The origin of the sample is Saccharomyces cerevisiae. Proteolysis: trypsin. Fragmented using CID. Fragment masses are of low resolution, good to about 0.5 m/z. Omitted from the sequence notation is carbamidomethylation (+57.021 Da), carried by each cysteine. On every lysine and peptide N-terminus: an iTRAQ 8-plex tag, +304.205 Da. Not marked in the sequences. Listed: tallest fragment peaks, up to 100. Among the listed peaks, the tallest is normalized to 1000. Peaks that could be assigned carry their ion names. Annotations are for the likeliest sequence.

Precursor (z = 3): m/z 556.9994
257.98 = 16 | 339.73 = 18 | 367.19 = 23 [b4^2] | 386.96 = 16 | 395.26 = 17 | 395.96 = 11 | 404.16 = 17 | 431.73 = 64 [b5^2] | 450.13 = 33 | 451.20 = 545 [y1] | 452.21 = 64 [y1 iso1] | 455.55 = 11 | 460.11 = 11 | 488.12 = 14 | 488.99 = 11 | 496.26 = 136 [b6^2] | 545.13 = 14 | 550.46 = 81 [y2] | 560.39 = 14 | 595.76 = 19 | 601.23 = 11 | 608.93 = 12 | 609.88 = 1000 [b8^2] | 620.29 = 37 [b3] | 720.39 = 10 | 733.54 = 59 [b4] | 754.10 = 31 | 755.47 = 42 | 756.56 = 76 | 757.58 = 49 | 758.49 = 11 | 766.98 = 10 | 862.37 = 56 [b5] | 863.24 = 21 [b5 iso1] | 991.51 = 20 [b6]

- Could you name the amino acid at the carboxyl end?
  K = lysine.

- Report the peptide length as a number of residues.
  Peptide length = 9 residues.

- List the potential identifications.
  LAMLEEQVK (prob. 0.99)